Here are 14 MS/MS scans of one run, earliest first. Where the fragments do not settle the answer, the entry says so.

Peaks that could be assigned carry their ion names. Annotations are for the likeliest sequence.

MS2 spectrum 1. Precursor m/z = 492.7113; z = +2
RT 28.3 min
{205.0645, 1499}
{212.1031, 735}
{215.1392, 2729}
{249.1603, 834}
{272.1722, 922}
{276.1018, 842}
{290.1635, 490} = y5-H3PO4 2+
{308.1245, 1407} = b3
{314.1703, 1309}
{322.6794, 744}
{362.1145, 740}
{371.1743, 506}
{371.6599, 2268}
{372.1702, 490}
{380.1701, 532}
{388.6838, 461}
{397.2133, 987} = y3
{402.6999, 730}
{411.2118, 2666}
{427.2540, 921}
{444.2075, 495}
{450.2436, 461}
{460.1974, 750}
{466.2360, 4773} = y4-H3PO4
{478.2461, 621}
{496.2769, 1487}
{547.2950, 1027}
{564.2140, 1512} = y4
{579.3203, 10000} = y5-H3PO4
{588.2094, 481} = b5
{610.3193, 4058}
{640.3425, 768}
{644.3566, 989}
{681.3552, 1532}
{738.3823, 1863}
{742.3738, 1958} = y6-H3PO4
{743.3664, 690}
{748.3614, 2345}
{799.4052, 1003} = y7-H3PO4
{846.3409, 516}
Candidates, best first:
1) SGYLS[Phospho]SER[Label:13C(6)]	95%
Precursor mass error: +2.4 ppm; Share of listed intensity explained: 38%; Protein match: Ezrin (EZR, P15311)

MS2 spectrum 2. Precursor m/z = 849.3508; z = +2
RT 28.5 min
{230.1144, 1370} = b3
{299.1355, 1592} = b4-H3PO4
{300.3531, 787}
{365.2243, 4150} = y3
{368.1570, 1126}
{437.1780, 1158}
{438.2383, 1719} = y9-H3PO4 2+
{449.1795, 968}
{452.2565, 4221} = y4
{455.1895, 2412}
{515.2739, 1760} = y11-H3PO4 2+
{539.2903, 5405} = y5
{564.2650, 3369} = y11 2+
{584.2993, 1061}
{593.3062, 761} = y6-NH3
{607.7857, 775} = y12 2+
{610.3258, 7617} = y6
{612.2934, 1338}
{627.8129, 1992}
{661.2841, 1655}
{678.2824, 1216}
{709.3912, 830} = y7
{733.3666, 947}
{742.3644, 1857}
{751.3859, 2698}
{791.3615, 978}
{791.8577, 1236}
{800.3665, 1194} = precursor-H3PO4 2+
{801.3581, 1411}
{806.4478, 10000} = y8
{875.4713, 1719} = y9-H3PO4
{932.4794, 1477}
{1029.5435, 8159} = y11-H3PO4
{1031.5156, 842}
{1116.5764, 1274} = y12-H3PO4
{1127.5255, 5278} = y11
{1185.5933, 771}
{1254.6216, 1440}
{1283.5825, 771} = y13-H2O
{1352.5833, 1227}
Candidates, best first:
1) AASS[Phospho]SSPGS[Phospho]PVASSPSR[Label:13C(6)]	45%
2) AASSS[Phospho]SPGS[Phospho]PVASSPSR[Label:13C(6)]	25%
3) AAS[Phospho]SSSPGS[Phospho]PVASSPSR[Label:13C(6)]	20%
4) AASSSS[Phospho]PGS[Phospho]PVASSPSR[Label:13C(6)]	5%
Protein match: Golgi-specific brefeldin A-resistance guanine nucleotide exchange factor 1 (GBF1, Q92538)

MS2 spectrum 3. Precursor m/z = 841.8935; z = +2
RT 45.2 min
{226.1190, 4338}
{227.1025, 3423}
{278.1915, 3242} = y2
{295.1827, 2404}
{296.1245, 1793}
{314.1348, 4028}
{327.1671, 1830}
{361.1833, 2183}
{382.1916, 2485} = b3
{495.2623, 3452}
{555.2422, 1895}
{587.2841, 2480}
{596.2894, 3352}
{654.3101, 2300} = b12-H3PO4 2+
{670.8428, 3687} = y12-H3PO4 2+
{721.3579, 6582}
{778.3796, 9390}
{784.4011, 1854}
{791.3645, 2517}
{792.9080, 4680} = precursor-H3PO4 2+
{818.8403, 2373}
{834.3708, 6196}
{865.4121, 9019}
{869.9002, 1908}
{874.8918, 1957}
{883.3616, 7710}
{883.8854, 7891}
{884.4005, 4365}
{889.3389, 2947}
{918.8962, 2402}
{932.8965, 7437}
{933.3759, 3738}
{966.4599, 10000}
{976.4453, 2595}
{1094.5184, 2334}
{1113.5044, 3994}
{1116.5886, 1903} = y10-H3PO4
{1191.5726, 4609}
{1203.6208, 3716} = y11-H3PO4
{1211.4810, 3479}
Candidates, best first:
1) LMHSNS[Phospho]LNNSNIPR[Label:13C(6)]	60%
2) LMHSNSLNNS[Phospho]NIPR[Label:13C(6)]	25%
Protein match: 3',5'-cyclic-AMP phosphodiesterase 4A (PDE4A, P27815)

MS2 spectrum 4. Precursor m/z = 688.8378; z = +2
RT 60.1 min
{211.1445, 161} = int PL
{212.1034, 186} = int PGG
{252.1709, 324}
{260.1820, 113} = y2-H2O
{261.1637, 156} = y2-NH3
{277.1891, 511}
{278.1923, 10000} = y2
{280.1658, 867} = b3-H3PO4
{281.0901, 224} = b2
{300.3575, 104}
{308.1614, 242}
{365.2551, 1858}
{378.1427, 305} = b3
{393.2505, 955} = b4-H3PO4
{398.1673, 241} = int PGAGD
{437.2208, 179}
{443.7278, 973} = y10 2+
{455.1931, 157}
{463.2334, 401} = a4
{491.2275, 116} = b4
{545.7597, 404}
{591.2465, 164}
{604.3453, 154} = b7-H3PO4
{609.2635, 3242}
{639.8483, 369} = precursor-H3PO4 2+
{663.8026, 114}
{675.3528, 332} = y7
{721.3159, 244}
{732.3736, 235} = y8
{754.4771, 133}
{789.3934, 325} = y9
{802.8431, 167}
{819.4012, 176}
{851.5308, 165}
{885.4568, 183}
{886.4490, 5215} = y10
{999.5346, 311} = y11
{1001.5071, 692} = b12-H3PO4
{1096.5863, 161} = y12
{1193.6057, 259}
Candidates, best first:
1) LS[Phospho]PLPGGPGAGDPR[Label:13C(6)]	99%
Precursor mass error: +1.3 ppm; Share of listed intensity explained: 72%; Protein match: NGFI-A-binding protein 2 (NAB2, Q15742)

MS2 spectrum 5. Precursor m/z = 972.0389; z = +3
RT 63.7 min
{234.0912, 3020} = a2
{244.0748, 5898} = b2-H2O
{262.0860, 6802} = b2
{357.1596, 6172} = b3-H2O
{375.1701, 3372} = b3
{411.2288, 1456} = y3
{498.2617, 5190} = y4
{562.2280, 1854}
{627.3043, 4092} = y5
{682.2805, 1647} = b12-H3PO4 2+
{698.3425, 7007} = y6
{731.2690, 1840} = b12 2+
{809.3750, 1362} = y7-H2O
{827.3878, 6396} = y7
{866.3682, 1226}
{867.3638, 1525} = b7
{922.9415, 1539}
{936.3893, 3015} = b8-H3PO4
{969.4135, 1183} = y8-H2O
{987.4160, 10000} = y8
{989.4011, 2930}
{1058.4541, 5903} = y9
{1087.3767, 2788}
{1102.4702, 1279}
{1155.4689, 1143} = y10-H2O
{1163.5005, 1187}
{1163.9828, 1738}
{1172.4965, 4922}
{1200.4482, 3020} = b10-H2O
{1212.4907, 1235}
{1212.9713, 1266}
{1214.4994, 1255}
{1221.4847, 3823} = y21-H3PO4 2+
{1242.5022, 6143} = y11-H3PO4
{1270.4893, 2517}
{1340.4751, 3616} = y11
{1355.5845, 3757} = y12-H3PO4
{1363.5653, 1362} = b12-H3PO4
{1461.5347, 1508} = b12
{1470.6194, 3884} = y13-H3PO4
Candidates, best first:
1) C[Carbamidomethyl]TLPEHES[Phospho]PSQDIS[Phospho]DAC[Carbamidomethyl]EAESTER[Label:13C(6)]	95%
Precursor mass error: +4.6 ppm; Share of listed intensity explained: 80%; Protein match: Leucine-rich repeat flightless-interacting protein 1 (LRRFIP1, Q32MZ4)

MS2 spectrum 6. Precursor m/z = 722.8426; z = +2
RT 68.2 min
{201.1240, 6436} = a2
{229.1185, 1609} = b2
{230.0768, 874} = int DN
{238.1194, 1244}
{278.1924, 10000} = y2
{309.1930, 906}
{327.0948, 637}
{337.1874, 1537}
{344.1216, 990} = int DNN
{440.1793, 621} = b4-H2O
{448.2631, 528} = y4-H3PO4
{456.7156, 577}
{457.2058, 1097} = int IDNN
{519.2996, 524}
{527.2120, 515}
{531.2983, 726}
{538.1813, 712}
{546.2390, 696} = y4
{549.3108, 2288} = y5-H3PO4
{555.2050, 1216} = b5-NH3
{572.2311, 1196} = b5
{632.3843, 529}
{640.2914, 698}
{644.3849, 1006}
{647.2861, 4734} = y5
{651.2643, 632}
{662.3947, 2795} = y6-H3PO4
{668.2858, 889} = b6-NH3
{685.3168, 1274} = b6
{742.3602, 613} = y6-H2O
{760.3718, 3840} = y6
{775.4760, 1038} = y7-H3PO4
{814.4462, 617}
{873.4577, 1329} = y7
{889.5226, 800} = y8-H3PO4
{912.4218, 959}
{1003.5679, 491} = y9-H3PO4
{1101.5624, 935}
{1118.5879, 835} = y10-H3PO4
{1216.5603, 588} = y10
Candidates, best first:
1) DIDNNLITST[Phospho]PR[Label:13C(6)]	85%
2) DIDNNLITS[Phospho]TPR[Label:13C(6)]	10%
Precursor mass error: +0.3 ppm; Share of listed intensity explained: 79%; Protein match: CTD small phosphatase-like protein 2 (CTDSPL2, Q05D32)

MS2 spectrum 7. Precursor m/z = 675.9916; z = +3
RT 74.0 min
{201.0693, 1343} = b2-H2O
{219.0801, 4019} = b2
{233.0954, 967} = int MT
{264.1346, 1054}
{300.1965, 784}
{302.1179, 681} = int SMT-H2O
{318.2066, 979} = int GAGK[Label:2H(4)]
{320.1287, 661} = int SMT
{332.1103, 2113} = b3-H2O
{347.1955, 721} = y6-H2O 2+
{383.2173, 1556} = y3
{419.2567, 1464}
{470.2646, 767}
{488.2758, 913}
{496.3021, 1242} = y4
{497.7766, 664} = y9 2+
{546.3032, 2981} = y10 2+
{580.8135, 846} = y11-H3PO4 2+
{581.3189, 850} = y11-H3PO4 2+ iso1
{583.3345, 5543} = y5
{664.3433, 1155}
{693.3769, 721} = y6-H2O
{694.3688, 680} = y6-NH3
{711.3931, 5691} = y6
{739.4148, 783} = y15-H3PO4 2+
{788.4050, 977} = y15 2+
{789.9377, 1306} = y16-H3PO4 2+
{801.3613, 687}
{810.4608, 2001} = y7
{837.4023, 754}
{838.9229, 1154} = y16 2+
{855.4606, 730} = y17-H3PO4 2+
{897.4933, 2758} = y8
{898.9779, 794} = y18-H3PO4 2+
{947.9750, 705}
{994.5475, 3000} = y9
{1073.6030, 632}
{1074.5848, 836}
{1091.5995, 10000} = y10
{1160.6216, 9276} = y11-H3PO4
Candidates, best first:
1) MSMTGAGK[Label:2H(4)]S[Phospho]PPSVQSLAMR[Label:13C(6)]	99%
Precursor mass error: +1.9 ppm; Share of listed intensity explained: 87%; Protein match: Histone-lysine N-methyltransferase EHMT2 (EHMT2, Q96KQ7)

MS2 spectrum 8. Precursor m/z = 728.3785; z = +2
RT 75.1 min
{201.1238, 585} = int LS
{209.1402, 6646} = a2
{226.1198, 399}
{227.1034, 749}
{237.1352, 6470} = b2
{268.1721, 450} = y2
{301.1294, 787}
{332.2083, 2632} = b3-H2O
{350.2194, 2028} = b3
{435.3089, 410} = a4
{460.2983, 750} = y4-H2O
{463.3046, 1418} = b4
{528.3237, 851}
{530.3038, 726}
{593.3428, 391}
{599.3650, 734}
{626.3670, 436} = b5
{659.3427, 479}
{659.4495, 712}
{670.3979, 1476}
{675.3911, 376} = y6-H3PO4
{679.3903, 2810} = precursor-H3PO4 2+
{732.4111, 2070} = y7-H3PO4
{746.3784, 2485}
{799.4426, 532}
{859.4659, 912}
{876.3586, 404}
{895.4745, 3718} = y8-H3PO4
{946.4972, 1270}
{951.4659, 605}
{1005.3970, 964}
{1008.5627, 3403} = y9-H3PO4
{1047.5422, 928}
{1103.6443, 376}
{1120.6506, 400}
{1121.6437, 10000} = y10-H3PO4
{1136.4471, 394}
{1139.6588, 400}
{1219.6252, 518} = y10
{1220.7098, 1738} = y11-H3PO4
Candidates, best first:
1) HVLLYGT[Phospho]NPLSR[Label:13C(6)]	60%
2) HVLLYGTNPLS[Phospho]R[Label:13C(6)]	40%
Protein match: Histone deacetylase 7 (HDAC7, Q8WUI4)

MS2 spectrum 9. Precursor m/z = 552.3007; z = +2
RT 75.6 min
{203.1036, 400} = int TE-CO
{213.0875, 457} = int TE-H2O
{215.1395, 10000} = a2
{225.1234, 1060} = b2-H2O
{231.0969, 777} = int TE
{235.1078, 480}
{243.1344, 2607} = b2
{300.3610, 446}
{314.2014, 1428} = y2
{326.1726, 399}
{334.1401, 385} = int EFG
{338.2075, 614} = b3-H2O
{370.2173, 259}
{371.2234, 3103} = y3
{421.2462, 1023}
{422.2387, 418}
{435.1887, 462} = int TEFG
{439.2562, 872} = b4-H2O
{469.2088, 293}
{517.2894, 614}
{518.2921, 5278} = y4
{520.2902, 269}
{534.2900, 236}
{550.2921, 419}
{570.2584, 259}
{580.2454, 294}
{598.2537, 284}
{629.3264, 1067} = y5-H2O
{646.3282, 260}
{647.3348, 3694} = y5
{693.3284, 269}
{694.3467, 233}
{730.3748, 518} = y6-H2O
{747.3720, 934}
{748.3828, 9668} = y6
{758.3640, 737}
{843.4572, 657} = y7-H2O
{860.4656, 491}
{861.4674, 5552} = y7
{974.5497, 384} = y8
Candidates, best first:
1) ELLTEFGYK[Label:2H(4)]	99%
Precursor mass error: +1.8 ppm; Share of listed intensity explained: 85%; Protein match: Elongation factor Tu, mitochondrial (TUFM, P49411)

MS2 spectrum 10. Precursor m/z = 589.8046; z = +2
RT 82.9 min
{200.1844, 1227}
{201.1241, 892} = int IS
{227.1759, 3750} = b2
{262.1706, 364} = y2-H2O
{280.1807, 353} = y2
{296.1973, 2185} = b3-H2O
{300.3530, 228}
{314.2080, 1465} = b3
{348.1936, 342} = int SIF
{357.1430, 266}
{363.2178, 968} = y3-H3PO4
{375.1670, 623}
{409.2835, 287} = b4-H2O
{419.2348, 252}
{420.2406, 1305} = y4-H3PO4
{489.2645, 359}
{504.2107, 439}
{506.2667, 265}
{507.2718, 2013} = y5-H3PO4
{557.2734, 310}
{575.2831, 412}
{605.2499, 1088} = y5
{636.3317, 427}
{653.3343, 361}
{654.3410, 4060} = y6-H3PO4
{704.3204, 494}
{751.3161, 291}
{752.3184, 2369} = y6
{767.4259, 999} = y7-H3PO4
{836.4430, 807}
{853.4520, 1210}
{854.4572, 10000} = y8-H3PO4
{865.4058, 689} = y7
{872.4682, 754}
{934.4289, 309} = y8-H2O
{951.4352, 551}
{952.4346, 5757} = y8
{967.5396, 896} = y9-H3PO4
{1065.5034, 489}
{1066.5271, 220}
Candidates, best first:
1) IISIFSGT[Phospho]EK[Label:2H(4)]	85%
2) IISIFS[Phospho]GTEK[Label:2H(4)]	15%
Precursor mass error: +1.1 ppm; Share of listed intensity explained: 80%; Protein match: Serine/threonine-protein kinase PAK 2 (PAK2, Q13177)

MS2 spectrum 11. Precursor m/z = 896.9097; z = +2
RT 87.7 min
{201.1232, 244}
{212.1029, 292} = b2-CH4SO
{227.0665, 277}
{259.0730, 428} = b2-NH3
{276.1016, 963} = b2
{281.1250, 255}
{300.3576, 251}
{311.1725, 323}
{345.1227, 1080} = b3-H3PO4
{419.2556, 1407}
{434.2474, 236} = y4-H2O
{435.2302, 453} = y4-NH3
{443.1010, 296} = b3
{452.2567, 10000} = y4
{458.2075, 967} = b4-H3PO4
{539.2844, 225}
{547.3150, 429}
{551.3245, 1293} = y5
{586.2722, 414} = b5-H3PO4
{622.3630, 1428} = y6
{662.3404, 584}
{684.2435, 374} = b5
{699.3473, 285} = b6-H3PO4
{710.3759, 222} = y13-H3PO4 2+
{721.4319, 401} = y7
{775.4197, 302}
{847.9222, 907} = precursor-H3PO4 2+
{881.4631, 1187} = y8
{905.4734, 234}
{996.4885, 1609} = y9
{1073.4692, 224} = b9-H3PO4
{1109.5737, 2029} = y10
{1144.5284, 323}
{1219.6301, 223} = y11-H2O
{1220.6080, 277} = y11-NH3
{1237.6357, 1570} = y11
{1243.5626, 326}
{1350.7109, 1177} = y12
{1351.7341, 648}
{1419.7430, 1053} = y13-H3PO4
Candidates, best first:
1) M[Oxidation]QS[Phospho]LQLDC[Carbamidomethyl]VAVPSSR[Label:13C(6)]	99%
Precursor mass error: +3.1 ppm; Share of listed intensity explained: 83%; Protein match: Receptor-interacting serine/threonine-protein kinase 1 (RIPK1, Q13546)

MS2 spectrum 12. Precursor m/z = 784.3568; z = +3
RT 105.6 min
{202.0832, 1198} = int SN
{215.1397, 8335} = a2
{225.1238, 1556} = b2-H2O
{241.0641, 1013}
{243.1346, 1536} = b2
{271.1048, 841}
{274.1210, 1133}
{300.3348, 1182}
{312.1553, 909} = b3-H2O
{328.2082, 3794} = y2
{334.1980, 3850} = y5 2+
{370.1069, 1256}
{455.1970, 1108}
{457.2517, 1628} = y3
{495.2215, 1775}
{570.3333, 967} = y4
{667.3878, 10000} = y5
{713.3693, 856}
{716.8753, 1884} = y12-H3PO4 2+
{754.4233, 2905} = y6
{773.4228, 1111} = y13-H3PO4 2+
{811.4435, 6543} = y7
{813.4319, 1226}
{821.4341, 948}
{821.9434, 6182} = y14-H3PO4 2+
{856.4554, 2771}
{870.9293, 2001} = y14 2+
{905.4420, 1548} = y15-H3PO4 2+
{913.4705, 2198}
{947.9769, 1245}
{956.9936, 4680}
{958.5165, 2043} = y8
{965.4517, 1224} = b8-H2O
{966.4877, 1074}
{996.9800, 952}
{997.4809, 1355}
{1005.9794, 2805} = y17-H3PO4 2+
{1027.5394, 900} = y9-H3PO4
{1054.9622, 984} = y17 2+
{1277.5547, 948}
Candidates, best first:
1) ELSNS[Phospho]PLR[Label:13C(6)]ENS[Phospho]FGSPLEFR[Label:13C(6)]	98%
Precursor mass error: +2.2 ppm; Share of listed intensity explained: 71%; Protein match: Serine/arginine repetitive matrix protein 2 (SRRM2, Q9UQ35)

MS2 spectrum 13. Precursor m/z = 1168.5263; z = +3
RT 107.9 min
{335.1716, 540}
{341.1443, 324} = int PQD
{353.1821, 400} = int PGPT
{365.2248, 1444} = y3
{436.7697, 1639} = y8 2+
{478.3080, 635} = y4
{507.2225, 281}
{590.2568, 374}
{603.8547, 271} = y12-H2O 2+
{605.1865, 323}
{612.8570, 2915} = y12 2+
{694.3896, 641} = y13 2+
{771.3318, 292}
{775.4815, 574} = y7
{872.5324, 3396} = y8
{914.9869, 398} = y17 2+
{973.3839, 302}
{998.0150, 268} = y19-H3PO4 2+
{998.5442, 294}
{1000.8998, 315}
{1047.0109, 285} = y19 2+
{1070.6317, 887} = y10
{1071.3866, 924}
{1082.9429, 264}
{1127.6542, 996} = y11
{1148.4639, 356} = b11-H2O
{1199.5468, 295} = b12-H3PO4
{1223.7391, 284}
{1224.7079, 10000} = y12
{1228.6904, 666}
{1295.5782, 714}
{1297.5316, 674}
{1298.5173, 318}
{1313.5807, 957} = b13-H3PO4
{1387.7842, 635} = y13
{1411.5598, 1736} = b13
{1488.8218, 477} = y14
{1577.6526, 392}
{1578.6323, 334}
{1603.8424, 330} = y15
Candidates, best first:
1) T[Phospho]SSDSALHTSVMNPS[Phospho]PQDTYPGPTPPSILPSR[Label:13C(6)]	20%
2) TS[Phospho]SDSALHTSVMNPS[Phospho]PQDTYPGPTPPSILPSR[Label:13C(6)]	20%
3) TSS[Phospho]DSALHTSVMNPS[Phospho]PQDTYPGPTPPSILPSR[Label:13C(6)]	20%
4) TSSDS[Phospho]ALHTSVMNPS[Phospho]PQDTYPGPTPPSILPSR[Label:13C(6)]	20%

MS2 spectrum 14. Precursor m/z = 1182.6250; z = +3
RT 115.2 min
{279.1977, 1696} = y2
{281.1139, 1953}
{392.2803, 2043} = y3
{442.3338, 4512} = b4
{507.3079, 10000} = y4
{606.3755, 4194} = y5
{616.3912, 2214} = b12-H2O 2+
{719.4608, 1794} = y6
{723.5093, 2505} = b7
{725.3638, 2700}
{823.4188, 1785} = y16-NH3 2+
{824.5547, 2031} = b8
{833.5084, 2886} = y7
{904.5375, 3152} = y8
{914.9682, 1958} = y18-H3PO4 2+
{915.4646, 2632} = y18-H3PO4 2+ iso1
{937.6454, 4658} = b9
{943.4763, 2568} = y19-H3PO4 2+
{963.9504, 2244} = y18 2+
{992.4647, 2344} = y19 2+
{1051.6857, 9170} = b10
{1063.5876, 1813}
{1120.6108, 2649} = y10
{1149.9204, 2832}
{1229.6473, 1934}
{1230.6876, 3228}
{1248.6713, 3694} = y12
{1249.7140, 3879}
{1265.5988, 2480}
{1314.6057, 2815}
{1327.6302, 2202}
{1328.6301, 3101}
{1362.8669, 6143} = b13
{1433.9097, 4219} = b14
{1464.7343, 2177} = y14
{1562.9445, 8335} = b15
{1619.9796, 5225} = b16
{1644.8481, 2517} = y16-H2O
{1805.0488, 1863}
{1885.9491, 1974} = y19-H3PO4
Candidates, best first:
1) K[Label:2H(4)]PVLPALTINPTIAEGPS[Phospho]PTSEGASEANLVDLQK[Label:2H(4)]	75%
2) K[Label:2H(4)]PVLPALTINPTIAEGPSPT[Phospho]SEGASEANLVDLQK[Label:2H(4)]	15%
3) K[Label:2H(4)]PVLPALTINPTIAEGPSPTS[Phospho]EGASEANLVDLQK[Label:2H(4)]	10%
Protein match: Dual specificity mitogen-activated protein kinase kinase 2 (MAP2K2, P36507)

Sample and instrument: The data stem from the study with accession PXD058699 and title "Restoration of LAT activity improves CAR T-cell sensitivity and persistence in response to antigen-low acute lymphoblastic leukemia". The sample was taken from Homo sapiens. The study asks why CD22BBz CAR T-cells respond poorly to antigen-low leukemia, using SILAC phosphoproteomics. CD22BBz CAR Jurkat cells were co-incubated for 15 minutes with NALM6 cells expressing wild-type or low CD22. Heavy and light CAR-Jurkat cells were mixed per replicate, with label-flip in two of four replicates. Experimental condition: strain: Jurkat (CD22BBz CAR clone) co-incubated with NALM6; material: cells; time: 15 min co-incubation; extract: phosphopeptides (TiO2 and Fe-NTA enrichment); fraction: high pH fraction 6. Digest: trypsin. Spectra from Q Exactive HF-X, fragmentation method HCD.